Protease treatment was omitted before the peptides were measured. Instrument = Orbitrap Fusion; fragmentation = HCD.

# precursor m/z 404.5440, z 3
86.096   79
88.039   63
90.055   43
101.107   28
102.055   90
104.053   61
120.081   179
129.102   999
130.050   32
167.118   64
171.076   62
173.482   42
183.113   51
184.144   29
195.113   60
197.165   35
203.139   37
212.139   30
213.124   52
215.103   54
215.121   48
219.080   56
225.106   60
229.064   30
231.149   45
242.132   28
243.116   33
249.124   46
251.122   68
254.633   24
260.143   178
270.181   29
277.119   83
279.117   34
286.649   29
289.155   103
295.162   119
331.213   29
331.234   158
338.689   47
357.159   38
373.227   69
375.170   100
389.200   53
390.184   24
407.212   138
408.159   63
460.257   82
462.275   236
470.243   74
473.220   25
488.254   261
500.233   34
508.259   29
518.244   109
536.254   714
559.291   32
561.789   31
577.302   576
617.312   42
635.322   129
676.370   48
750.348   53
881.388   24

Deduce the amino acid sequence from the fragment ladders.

The neutral mass calculated from the precursor m/z 404.5440 and charge 3+ is 1210.610 Da.

The y series is read from the C-terminus and starts from water plus a proton (19.018):
y1 90.055: +71.037 = A
y2 203.139: +113.084 = L/I
y3 331.234: +128.095 = K
y4 462.275: +131.041 = M
y5 577.302: +115.027 = D
y6 676.370: +99.068 = V
How far from the last y ion to MH+? 535.25 = a gap that this step does not resolve

With a proton (1.007) as the starting point, the b ladder from the N-terminus reads:
b2 260.143: +259.136 = a gap that fits K + M (order open)
b3 407.212: +147.069 = F
b4 536.254: +129.042 = E
b5 635.322: +99.068 = V
b6 750.348: +115.026 = D
b7 881.388: +131.040 = M
Final b -> MH+ less water: 312.22 = possibly R + R

Together the steps give [gap 259.136]FEVDMKLA, with each open stretch written as its mass. L is written for L/I.

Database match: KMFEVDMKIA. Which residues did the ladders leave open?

- KM: calculated 259.135, observed 259.136
Peptide mass: 1210.609 Da (calculated).

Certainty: 99%
Fragment annotation:
86.10: imm L/I
88.04: imm D
90.06: y1
101.11: a1
102.06: imm E
104.05: imm M
120.08: imm F
203.14: y2
215.10: int VD
242.13: b2-H2O
243.12: b2-NH3
249.12: int FE-CO
251.12: int MF-CO
260.14: b2
277.12: int FE
279.12: int MF
289.16: y5++
331.23: y3
338.69: y6++
373.23: int MKI
375.17: int DMK
389.20: b3-H2O
390.18: b3-NH3
407.21: b3
408.16: int MFE
462.28: y4
488.25: int DMKI
508.26: a4
518.24: b4-H2O
536.25: b4
559.29: y5-H2O
561.79: b9++
577.30: y5
617.31: b5-H2O
635.32: b5
676.37: y6
750.35: b6
881.39: b7